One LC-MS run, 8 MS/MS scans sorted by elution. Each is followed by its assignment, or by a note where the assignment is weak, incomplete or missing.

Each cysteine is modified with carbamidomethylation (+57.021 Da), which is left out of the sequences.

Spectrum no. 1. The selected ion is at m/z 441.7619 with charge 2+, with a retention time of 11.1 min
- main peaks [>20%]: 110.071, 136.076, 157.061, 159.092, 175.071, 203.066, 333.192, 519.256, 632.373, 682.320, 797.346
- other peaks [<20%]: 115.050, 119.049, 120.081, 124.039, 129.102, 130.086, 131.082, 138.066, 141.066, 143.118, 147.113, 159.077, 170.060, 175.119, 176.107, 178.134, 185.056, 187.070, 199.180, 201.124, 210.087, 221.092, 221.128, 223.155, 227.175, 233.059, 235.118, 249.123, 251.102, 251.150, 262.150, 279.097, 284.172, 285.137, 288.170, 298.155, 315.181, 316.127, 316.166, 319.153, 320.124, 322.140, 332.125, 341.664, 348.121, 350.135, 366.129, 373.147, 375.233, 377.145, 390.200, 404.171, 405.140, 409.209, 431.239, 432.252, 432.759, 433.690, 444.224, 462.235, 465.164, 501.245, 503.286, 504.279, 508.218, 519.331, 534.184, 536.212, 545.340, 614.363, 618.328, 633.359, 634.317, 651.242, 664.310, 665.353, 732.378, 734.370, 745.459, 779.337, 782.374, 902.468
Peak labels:
175.119 → y1 +R
262.150 → y2 +S
432.252 → y4 +AV
545.340 → y5 +I
632.373 → y6 +S
745.459 → y7 +L
251.150 → b2 +HL
614.363 → y6-H2O
223.155 → a2
432.759 → p-H2O++
110.071 → Imm-H
Possible sequences:
1. HLSIAVSR [85%]
Looks chimeric with: SDYGEWK (2+, m/z 442.69): y1 147.113, b2 203.066, y2 333.192, b3 366.129, y3 462.235, y4 519.256, y5 682.320, y6 797.346

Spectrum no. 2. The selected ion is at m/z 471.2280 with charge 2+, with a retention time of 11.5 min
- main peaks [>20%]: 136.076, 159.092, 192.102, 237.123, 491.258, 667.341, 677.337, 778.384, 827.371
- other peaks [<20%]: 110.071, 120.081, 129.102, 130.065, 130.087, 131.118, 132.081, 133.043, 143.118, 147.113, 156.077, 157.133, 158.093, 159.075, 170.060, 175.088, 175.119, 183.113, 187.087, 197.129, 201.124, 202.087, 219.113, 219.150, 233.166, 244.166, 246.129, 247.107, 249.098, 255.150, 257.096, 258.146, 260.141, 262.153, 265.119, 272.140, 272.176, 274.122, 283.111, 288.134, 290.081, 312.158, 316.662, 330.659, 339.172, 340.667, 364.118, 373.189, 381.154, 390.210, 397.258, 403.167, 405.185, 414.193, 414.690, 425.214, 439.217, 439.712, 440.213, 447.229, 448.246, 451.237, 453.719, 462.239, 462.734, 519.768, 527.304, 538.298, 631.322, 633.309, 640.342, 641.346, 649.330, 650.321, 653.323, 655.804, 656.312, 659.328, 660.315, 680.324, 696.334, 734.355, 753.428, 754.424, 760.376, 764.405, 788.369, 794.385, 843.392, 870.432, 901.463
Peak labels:
175.119 → y1 +R
390.210 → y3 +TN
491.258 → y4 +T
677.337 → y5 +W
339.172 → y5++
778.384 → y6 +T
265.119 → b2 +YT
158.093 → y1-NH3
659.328 → y5-H2O
660.315 → y5-NH3
330.659 → y5-NH3++
760.376 → y6-H2O
247.107 → b2-H2O
237.123 → a2
260.141 → TW-CO internal
288.134 → TW internal
136.076 → Imm-Y
159.092 → Imm-W
Possible sequences:
1. YTWTTNR [80%]
Looks chimeric with: ICEIYSR (2+, m/z 470.73): y2 262.153, b2 274.122, b3 403.167, y3 425.214, y4 538.298, y5 667.341, y6 827.371

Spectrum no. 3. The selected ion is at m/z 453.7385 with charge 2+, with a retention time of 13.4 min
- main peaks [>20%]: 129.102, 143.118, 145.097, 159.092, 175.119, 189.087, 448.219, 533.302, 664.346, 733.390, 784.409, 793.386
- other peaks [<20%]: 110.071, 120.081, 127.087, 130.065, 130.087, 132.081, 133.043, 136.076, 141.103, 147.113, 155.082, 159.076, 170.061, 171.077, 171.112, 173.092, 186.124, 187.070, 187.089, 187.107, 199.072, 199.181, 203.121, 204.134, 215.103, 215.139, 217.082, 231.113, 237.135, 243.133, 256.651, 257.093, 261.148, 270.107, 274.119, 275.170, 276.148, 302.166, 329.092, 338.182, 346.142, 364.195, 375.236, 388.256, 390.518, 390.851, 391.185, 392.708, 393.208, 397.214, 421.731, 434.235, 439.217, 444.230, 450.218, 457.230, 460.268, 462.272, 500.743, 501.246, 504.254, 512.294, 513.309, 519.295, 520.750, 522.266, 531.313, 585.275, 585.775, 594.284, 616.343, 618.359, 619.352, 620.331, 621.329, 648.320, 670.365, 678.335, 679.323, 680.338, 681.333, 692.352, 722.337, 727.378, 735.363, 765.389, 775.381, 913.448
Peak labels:
175.119 → y1 +R
434.235 → y4 +TSA
533.302 → y5 +V
664.346 → y6 +M
793.386 → y7 +E
243.133 → b2 +LE
775.381 → y7-H2O
215.139 → a2
Possible sequences:
1. LEMVTSAR [85%]
Looks chimeric with: ATDVMIAGK (2+, m/z 453.24): y1 147.113, b2 173.092, y2 204.134, y3 275.170, y4 388.256, y5 519.295, y6 618.359, y7 733.390

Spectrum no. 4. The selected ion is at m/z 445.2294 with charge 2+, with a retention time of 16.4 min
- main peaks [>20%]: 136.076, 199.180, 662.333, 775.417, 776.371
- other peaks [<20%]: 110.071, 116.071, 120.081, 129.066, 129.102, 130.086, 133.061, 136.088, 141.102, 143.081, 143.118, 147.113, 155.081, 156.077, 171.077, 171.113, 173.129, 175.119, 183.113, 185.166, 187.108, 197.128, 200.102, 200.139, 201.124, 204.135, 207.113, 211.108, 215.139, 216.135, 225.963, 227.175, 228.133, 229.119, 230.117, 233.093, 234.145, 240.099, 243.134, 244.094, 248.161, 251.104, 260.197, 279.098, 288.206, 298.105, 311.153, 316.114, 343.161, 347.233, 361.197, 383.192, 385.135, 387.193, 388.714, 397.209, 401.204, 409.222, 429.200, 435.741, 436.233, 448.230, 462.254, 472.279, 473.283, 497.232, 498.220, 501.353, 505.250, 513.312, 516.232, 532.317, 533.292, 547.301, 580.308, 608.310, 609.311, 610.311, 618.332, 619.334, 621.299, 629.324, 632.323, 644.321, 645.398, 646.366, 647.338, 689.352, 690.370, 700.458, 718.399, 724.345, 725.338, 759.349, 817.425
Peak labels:
175.119 → y1 +R
361.197 → y2 +W
448.230 → y3 +S
547.301 → y4 +V
662.333 → y5 +D
776.371 → y6 +N
228.133 → b2 +IN
343.161 → b3 +D
644.321 → y5-H2O
759.349 → y6-NH3
211.108 → b2-NH3
200.139 → a2
436.233 → p-H2O++
Possible sequences:
1. INDVSWR [95%]

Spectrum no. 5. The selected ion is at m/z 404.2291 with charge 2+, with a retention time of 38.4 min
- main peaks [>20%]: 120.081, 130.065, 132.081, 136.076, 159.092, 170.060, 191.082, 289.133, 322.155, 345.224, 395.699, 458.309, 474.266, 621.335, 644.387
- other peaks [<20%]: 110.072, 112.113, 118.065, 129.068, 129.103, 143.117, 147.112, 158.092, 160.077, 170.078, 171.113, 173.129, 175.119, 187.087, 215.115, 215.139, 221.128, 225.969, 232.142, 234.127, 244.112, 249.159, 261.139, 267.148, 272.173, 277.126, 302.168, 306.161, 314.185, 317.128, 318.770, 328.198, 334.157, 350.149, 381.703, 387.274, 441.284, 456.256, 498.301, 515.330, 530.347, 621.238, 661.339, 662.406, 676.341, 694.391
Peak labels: none made
Possible sequences: unknown

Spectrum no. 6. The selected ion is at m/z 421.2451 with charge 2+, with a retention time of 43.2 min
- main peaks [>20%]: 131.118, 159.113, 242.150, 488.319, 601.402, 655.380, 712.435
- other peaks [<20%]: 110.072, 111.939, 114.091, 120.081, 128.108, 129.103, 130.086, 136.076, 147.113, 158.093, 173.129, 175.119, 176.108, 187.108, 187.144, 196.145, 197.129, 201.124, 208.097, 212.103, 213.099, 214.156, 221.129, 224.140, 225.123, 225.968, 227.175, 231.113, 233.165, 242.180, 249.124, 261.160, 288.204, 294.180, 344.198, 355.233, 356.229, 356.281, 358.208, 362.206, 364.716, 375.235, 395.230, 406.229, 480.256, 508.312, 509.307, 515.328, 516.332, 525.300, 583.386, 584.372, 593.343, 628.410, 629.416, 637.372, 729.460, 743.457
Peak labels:
147.113 → y1 +K
294.180 → y2 +F
395.230 → y3 +T
508.312 → y4 +L
655.380 → y5 +F
187.108 → b2 +SV
129.103 → y1-H2O
130.086 → y1-NH3
637.372 → y5-H2O
159.113 → a2
344.198 → FLT-H2O internal
362.206 → FLT internal
120.081 → Imm-F
Possible sequences:
1. SVFLTFK [85%]

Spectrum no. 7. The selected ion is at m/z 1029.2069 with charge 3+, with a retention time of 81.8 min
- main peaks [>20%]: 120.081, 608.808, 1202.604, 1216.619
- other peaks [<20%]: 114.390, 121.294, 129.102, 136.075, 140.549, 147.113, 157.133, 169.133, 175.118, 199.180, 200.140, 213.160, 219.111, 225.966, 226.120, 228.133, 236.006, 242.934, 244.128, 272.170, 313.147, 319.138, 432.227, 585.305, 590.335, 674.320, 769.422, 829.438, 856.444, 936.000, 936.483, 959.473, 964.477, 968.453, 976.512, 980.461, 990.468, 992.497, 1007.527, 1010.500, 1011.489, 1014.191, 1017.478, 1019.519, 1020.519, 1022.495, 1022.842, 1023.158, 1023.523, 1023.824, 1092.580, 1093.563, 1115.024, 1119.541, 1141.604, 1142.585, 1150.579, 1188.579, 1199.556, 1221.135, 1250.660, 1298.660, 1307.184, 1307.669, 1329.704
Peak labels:
147.113 → y1 +K
590.335 → y5
1216.619 → y11
608.808 → y11++
1329.704 → y12 +L
1307.669 → y25++
244.128 → b2 +DK
585.305 → b5 +PMI
769.422 → b7 +AL
856.444 → b8 +S
1141.604 → b11 +IGD
129.102 → y1-H2O
964.477 → y18-NH3++
1150.579 → y22-NH3++
226.120 → b2-H2O
1023.523 → p-NH3+++
319.138 → FGN internal
120.081 → Imm-F
Possible sequences:
1. DKPMIALSIGDPTVFGNLPTDDVVLQAMK [90%]

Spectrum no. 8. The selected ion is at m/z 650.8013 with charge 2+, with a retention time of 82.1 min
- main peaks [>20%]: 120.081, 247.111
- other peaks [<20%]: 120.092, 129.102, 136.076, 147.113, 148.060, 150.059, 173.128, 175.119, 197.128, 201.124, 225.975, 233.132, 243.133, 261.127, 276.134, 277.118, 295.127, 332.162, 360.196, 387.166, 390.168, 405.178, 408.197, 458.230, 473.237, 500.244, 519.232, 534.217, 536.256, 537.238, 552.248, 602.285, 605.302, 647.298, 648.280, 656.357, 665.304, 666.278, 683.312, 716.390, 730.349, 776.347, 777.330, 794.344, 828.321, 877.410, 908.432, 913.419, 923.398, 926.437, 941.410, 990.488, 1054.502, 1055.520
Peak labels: none made
Possible sequences: unidentified

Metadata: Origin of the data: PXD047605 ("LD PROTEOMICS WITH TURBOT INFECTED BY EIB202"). In terms of species, the sample is from Scophthalmus maximus. Sample conditions: material: liver lipid droplets; time: 48 hours post-injection; treatment: PBS injection (control). Digestion enzyme: trypsin. Instrument: Q Exactive HF; fragmentation: HCD.